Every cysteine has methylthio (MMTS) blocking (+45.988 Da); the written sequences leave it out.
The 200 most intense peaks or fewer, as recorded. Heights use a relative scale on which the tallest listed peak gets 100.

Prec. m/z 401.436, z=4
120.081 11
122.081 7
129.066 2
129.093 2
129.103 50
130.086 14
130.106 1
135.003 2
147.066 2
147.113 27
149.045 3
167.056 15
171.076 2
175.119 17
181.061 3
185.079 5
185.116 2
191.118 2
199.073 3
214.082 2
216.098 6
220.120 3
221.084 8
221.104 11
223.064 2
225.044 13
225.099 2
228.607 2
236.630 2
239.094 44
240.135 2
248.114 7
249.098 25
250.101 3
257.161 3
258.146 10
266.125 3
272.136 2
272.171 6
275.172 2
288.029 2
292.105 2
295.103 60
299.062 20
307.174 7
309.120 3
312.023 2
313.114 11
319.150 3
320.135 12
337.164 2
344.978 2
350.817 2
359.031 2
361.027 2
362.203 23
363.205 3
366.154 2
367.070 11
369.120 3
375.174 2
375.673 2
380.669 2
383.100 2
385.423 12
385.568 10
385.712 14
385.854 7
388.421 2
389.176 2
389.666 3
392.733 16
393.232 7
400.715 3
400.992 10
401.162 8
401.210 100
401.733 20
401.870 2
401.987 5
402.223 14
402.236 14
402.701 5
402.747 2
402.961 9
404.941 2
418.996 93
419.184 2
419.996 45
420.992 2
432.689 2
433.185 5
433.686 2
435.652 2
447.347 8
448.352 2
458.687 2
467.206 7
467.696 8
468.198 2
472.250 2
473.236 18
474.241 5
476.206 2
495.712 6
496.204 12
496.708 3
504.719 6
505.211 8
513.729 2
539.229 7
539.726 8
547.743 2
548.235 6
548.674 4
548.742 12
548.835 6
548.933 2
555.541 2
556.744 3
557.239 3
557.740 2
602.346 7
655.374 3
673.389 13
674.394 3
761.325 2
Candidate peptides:
1) QHAFSSHSSGSQSQK (near certain)
Modifications: none; Theoretical neutral mass: 1601.7182 Da; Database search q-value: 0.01
Annotation: y1 at 147.113, y2 at 275.172, y3 at 362.203, b2 at 266.125, b3 at 337.164, b11^2 at 557.239, y1-H2O at 129.103, y1-NH3 at 130.086, y2-H2O at 257.161, y2-NH3 at 258.146, y4-H2O at 472.250, y4-NH3 at 473.236, y4-H2O^2 at 236.630, b2-H2O at 248.114, b2-NH3 at 249.098, b3-H2O at 319.150, b3-NH3 at 320.135, b4-NH3 at 467.206, b7-H2O^2 at 389.176, b7-NH3^2 at 389.666, b8-H2O^2 at 432.689, b8-NH3^2 at 433.185, b9-H2O^2 at 476.206, b10-H2O^2 at 504.719, b10-NH3^2 at 505.211, b11-H2O^2 at 548.235, imm F at 120.081, y1-H2O+i at 130.106, b2-NH3+i at 250.101, y3+i at 363.205, b8-NH3^2+i at 433.686, y4-NH3+i at 474.241, b11^2+i at 557.740

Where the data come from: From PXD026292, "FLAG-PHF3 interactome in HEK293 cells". Organism(s): Homo sapiens. The study identifies PHF3 as a reader of the phosphorylated RNA polymerase II C-terminal domain and a regulator of transcription and mRNA stability. This dataset maps the PHF3 interactome: FLAG-tagged PHF3 was transiently expressed in HEK293T cells and immunoprecipitated with anti-FLAG beads, with empty-vector immunoprecipitations as controls, across several independent experiments. Sample conditions: strain: HEK293T; material: cells (anti-FLAG immunoprecipitate); treatment: empty vector control; time: 48 h after transfection; extract: glycine eluate, trypsin digest. Digested with trypsin. Precursors were fragmented using HCD; instrument: Q Exactive.